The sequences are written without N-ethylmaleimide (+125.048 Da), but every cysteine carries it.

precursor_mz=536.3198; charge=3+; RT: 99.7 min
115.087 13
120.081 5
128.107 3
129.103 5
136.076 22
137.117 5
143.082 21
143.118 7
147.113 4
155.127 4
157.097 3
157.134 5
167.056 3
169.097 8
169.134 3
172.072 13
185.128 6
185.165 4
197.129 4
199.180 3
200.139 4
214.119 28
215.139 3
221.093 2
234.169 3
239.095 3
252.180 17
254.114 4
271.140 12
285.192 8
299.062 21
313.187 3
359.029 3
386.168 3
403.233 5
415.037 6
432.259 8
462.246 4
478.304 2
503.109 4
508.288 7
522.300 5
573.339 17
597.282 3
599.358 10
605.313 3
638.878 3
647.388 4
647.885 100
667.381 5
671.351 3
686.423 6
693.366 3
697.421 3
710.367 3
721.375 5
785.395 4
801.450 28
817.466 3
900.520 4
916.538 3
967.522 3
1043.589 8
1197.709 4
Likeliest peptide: AAAVPPALVVLSHEPK[Label:13C(6)15N(2)] (0.99)
Modified residues: a heavy SILAC label on K16 | Chemical formula: C68[13C]6H123N17[15N]2O20 | Precursor mass error: +2.6 ppm | Bond coverage: 9 of 15 | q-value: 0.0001 | Precursor neutral mass: 1605.938 Da | Residues whose order the peaks leave open: P6-L8, V10-L11, S12-E14
Peak identities: y12 2+ at 647.885; b3 at 214.119; b2 at 143.082; y2 at 252.180; a2 at 115.087; y11 2+ at 599.358; int(PA) at 169.097; a4 at 285.192; int(AL) at 185.128; y1-H2O at 137.117; int(AL-CO) at 157.134; int(VP) at 197.129; y11 at 1197.709; y1 at 155.127; y7 at 817.466; y12-H2O 2+ at 638.878; y13 2+ at 697.421; y5 at 605.313; b4 at 313.187; y2-H2O at 234.169; y8 at 916.538; int(VP-CO) at 169.134; int(PPALV) at 478.304

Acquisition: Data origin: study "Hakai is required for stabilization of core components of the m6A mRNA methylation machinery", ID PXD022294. organism=Drosophila melanogaster. The sample: strain: S2R+; material: cells; silac mix: Hakai knockdown (heavy) vs lacZ control knockdown (light), forward. The protease here was trypsin. Instrument: Q Exactive Plus, HCD.